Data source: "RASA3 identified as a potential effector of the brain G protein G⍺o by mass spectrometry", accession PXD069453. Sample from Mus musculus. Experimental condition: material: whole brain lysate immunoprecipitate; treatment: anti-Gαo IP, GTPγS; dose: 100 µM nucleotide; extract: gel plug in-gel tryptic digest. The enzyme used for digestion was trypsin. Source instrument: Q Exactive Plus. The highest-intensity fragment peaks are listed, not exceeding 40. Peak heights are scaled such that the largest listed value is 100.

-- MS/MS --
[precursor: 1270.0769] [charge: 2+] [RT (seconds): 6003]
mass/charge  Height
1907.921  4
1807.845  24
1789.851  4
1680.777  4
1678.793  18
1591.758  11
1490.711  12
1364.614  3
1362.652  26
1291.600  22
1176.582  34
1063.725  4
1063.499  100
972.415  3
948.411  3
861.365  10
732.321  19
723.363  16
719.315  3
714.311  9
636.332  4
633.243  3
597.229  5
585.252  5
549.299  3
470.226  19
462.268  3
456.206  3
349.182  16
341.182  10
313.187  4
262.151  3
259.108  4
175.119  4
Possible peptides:
1. EFDPSGVESTQADLPNESSSLSSR, very strong
Modifications: none | Molecular formula: C104H163N29O45 | Theoretical neutral mass: 2538.1358 Da | Matched intensity: 83% | Protein match: Ankyrin-2 (Ank2, Q8C8R3) | Taxon: Mus musculus | Observed mass: 2538.139 Da | Residues the ladder does not order: E1-V7, A12-D13, P15-E17
Fragment matches:
175.119 → y1
262.151 → y2
349.182 → y3
462.268 → y4
549.299 → y5
636.332 → y6
723.363 → y7
1063.499 → y10
1176.582 → y11
1362.652 → y13
1490.711 → y14
1591.758 → y15
1678.793 → y16
1807.845 → y17
732.321 → b7
861.365 → b8
259.108 → b2-H2O
714.311 → b7-H2O
341.182 → internal PSGV
470.226 → internal PSGVE